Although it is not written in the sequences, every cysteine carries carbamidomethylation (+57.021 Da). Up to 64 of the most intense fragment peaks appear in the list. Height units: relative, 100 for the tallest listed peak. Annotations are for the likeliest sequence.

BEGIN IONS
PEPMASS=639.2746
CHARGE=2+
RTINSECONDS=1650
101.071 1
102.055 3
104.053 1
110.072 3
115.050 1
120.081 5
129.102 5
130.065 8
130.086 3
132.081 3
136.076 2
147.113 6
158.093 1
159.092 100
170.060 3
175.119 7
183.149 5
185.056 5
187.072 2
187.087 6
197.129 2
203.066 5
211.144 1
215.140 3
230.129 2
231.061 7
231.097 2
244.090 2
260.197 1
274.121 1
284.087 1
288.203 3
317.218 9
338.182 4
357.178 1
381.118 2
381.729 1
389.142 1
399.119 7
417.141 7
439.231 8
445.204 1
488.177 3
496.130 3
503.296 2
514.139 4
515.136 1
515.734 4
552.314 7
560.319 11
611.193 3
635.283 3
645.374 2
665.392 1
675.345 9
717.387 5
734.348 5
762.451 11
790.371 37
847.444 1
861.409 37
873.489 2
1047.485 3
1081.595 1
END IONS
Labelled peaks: {"147.113": "y1 +K", "260.197": "y2 +L", "317.218": "y3 +G", "503.296": "y4 +W", "560.319": "y5 +G", "675.345": "y6 +D", "790.371": "y7 +N(+0.98)", "861.409": "y8 +A", "1047.485": "y9 +W", "231.061": "b2 +DD", "417.141": "b3 +W", "488.177": "b4 +A", "129.102": "y1-H2O", "130.086": "y1-NH3", "515.734": "y9-NH3(2+)", "203.066": "a2", "389.142": "a3", "187.072": "int AN(+0.98)", "159.092": "imm(W)"}
Top hit: DDWAN(+0.98)DGWGLK, 99%
Modified residues: deamidation on N5
Protein match: Calnexin (CANX, P27824)
Order not shown by the fragments: none

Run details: The sample was obtained from Homo sapiens. Sample conditions: run type: fraction series; strain: Hep3B; material: cells; health: hepatocellular carcinoma; method: Q Exactive, data-dependent LC-MS/MS; fraction: fraction 21. Fragmentation was carried out by HCD.